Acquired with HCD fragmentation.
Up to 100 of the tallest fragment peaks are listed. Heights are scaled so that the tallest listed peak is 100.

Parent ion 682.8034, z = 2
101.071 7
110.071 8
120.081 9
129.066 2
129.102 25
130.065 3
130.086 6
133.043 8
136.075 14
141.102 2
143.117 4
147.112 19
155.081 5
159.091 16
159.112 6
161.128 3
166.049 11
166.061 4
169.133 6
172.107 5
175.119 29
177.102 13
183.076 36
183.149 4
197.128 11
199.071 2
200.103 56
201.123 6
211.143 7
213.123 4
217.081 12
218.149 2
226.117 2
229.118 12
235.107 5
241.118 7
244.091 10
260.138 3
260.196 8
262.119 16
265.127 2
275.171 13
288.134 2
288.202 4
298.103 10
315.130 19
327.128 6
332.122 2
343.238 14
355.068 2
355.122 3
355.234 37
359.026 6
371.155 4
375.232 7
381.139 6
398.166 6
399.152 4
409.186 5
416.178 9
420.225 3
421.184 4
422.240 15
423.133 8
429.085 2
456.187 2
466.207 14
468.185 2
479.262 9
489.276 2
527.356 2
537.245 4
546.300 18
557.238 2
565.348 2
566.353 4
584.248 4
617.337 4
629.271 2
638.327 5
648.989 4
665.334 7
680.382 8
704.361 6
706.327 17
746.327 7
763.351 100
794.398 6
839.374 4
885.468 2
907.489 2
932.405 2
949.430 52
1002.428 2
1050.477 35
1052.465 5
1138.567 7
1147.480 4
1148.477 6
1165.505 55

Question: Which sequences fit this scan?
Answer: AQN[Deamidated]TWGC[Carbamidomethyl]GNSLR
Probability correct: 0.99

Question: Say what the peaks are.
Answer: 763.35 is y7; 200.10 is b2; 1165.51 is y10; 949.43 is y8; 183.08 is b2-NH3; 1050.48 is y9; 175.12 is y1; 315.13 is b3; 546.30 is y5; 706.33 is y6; 159.09 is W immonium; 217.08 is int(N[Deamidated]T); 244.09 is int(QN[Deamidated]); 298.10 is b3-NH3; 416.18 is b4; 133.04 is C(cam) immonium; 375.23 is y3; 746.33 is y7-NH3; 101.07 is Q immonium; 398.17 is b4-H2O; 1148.48 is y10-NH3; 201.12 is int(SL); 172.11 is a2; 288.20 is y2; 399.15 is b4-NH3; 584.25 is b5-H2O; 260.14 is int(TW-CO); 288.13 is int(TW); 932.41 is y8-NH3; 199.07 is int(N[Deamidated]T-H2O); 489.28 is y4

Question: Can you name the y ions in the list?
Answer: y1, y2, y3, y4, y5, y6, y7, y8, y9 and y10.